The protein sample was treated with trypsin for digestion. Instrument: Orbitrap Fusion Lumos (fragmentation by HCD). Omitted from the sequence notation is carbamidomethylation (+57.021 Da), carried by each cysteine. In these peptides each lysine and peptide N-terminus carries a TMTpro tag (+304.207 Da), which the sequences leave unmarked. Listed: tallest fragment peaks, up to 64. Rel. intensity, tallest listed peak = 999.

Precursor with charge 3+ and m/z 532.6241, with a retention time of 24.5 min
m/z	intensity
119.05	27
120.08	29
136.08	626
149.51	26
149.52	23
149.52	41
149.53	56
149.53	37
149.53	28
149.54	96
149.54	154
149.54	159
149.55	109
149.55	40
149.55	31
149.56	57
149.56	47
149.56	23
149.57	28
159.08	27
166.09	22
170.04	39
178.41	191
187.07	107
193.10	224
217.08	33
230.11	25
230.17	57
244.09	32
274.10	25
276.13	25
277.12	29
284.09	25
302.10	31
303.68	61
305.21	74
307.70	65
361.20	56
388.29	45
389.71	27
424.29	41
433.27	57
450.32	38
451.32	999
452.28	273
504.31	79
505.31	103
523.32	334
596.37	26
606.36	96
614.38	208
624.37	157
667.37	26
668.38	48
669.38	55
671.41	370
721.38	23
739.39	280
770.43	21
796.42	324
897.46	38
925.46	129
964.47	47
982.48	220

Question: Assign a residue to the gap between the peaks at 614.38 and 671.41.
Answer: It works out to 57.03, which fits glycine (G) (residue mass 57.02).

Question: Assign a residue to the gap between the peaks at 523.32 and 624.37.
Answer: Between the peaks lies a gap of 101.05, matching threonine (T), for which the residue mass is 101.05.

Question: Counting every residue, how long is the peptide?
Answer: Residues: 9.

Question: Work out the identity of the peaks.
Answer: 451.32 [y1 +K] | 614.38 [y2 +Y] | 307.70 [y2²⁺] | 671.41 [y3 +G] | 452.28 [b1 +F] | 523.32 [b2 +A] | 624.37 [b3 +T] | 739.39 [b4 +D] | 796.42 [b5 +G] | 925.46 [b6 +E] | 982.48 [b7 +G] | 505.31 [b2-H2O] | 606.36 [b3-H2O] | 721.38 [b4-H2O] | 964.47 [b7-H2O] | 424.29 [a1] | 596.37 [a3] | 897.46 [a6] | 159.08 [GE-CO internal] | 187.07 [GE internal] | 217.08 [TD internal] | 244.09 [GEG internal] | 274.10 [TDG internal] | 284.09 [DGE-H2O internal] | 302.10 [DGE internal] | 120.08 [imm F] | 136.08 [imm Y] | 305.21 [intact tag]

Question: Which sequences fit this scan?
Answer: FATDGEGYK
Assignment confidence: 0.99

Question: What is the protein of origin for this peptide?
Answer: Spectrin beta chain, non-erythrocytic 1 (SPTBN1, Q01082), residues 594 to 602.

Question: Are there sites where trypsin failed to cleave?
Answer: No.

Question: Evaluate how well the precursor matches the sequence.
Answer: Error in ppm: +1.0 (calculated m/z 532.6235).

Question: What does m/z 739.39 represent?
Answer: The peak at m/z 739.39 comes from b4, that is, the first 4 residues (FATD), charge 1+.